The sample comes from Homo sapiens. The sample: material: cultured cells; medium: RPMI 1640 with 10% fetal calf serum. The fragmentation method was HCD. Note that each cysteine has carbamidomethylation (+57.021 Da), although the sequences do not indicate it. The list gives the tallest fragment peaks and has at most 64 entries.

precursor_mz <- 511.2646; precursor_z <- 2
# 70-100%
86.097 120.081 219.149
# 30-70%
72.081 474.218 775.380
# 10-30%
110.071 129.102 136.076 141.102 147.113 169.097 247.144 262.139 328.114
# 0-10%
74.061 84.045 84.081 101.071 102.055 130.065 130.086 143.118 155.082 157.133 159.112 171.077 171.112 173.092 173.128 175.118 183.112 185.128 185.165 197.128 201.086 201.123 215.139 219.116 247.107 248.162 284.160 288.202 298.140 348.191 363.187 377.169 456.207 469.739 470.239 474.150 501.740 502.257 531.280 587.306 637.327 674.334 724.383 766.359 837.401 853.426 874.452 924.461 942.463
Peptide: FVTSLPDDK
Est. probability: 99%
Modified residues: none
Calculated monoisotopic mass: 1020.5128 Da
Matched intensity: 74%
Cleavages seen: 8 of 8
Source protein: Tripeptidyl-peptidase 2 (TPP2, P29144)
Location: 950-958
Order not fixed by the main ion series: none
Fragment annotation:
- 147.113: y1
- 262.139: y2
- 377.169: y3
- 474.218: y4
- 587.306: y5
- 674.334: y6
- 775.380: y7
- 874.452: y8
- 247.144: b2
- 348.191: b3
- 129.102: y1-18
- 130.086: y1-17
- 456.207: y4-18
- 219.149: a2
- 502.257: prec-18(2+)
- 173.128: internal-VT-28
- 183.112: internal-VT-18
- 201.123: internal-VT
- 328.114: internal-PDD
- 72.081: immonium V
- 74.061: immonium T
- 84.081: immonium K-17
- 86.097: immonium L/I
- 120.081: immonium F